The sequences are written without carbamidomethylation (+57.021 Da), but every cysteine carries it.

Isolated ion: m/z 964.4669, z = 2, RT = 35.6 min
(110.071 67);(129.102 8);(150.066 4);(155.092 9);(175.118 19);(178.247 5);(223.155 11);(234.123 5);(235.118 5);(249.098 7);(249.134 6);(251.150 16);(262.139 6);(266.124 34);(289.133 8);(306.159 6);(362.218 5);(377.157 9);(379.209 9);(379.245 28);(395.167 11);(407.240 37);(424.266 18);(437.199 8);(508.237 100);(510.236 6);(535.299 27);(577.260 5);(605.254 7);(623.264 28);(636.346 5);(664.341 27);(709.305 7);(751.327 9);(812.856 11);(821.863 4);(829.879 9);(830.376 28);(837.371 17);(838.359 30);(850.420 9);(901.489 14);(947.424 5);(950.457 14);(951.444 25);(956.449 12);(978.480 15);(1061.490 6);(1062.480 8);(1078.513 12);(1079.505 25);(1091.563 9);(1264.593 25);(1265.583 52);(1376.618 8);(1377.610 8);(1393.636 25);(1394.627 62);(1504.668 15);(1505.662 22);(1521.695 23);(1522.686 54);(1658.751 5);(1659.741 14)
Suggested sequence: GVIHQEWQLSQNAMMR 99%
Molecular formula: C82H130N26O24S2
Explained intensity: 58%
Bonds covered: 11 of 15
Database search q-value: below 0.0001
Measured neutral mass: 1926.919 Da
Peaks accounted for:
y1	175.118
y2	306.159
y3	437.199
y4	508.237
y7	837.371
y8	950.457
y9	1078.513
y10	1264.593
y11	1393.636
y12	1521.695
y13	1658.751
y13++	829.879
b4	407.240
b5	535.299
b6	664.341
b7	850.420
b8	978.480
b9	1091.563
y2-NH3	289.133
y5-NH3	605.254
y9-NH3	1061.490
y11-NH3	1376.618
y12-NH3	1504.668
a2	129.102
a4	379.245
a6	636.346
internal IH-CO	223.155
internal IH	251.150
internal HQ	266.124
internal HQE-H2O	377.157
internal IHQ	379.209
internal HQE	395.167
Imm-H	110.071
y11-NH3 M+1	1377.610
y12-NH3 M+1	1505.662

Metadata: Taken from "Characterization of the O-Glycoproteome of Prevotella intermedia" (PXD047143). Source species: Prevotella intermedia ATCC 25611 = DSM 20706. Sample conditions: strain: ATCC 25611. Digestion enzyme: trypsin. Instrument | Orbitrap Fusion Lumos.